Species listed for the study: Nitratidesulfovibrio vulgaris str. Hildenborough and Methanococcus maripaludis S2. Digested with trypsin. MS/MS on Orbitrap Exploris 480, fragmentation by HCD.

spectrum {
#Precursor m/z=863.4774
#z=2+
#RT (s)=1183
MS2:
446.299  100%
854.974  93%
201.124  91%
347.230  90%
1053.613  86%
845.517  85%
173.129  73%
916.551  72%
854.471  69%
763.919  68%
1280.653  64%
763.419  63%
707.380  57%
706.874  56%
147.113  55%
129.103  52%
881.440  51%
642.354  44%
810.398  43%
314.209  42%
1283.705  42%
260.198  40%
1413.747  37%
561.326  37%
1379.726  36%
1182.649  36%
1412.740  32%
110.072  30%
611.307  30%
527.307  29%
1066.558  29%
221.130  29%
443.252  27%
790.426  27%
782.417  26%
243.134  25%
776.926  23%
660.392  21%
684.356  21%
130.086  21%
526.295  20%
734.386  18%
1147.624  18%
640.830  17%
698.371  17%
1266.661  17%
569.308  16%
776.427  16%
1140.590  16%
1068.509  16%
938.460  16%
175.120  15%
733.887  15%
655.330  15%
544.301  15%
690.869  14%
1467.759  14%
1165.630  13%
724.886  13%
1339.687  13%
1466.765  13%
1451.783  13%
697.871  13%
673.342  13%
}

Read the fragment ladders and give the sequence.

Precursor (2+) at m/z 863.4774: neutral mass 1724.940 Da.

y ladder, starting at 19.018 for water plus a proton, read from the C-terminus:
y1 147.113: +128.095 = K
y2 260.198: +113.085 = L/I
y3 347.230: +87.032 = S
y4 446.299: +99.069 = V
y5 561.326: +115.027 = D
y6 660.392: +99.066 = V
y8 845.517: +185.125 = a gap consistent with G + K
y9 916.551: +71.034 = A
y10 1053.613: +137.062 = H
y11 1182.649: +129.036 = E
y12 1283.705: +101.056 = T
y13 1412.740: +129.035 = E
From: last y ion; to: whole peptide (MH+); difference: 313.21 = a gap, left open

b series, N-terminal end first, starting from the mass of a proton (1.007):
b2 201.124: +200.117 = a gap consistent with L/I + S, or T + V
b3 314.209: +113.085 = L/I
b4 443.252: +129.043 = E
b5 544.301: +101.049 = T
b6 673.342: +129.041 = E
b7 810.398: +137.056 = H
b8 881.440: +71.042 = A
b9 938.460: +57.020 = G
b10 1066.558: +128.098 = K
b11 1165.630: +99.072 = V
b12 1280.653: +115.023 = D
b13 1379.726: +99.073 = V
b14 1466.765: +87.039 = S
The last b ion falls 241.17 short of MH+ minus water, which corresponds to a gap consistent with K + L/I

These singly charged ions give only part of the sequence: {200.117}LETEHAGKVDVSLK. L is written for L/I.

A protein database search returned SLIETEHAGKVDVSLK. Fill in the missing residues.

- SL: calculated 200.116, observed 200.117
The peptide's calculated mass is 1724.931 Da.

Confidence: 99%
Peak assignments:
y4 446.299
parent-H2O^2+ isotope 854.974
b2 201.124
y3 347.230
y10 1053.613
y8 845.517
a2 173.129
y9 916.551
parent-H2O^2+ 854.471
y14^2+ isotope 763.919
b12 1280.653
y14^2+ 763.419
y13^2+ isotope 707.380
y13^2+ 706.874
y1 147.113
y1-H2O 129.103
b8 881.440
y12^2+ 642.354
b7 810.398
b3 314.209
y12 1283.705
y2 260.198
y13 isotope 1413.747
y5 561.326
b13 1379.726
y11 1182.649
y13 1412.740
immonium H 110.072
y10^2+ 527.307
b10 1066.558
b4 443.252
b15^2+ 790.426
int IE 243.134
y6 660.392
y1-NH3 130.086
b5-H2O 526.295
b14^2+ isotope 734.386
b11-H2O 1147.624
b12^2+ 640.830
y13-H2O^2+ isotope 698.371
y12-NH3 1266.661
b9 938.460
b14^2+ 733.887
b6-H2O 655.330
b5 544.301
b14 isotope 1467.759
b11 1165.630
b14 1466.765
y13-H2O^2+ 697.871
b6 673.342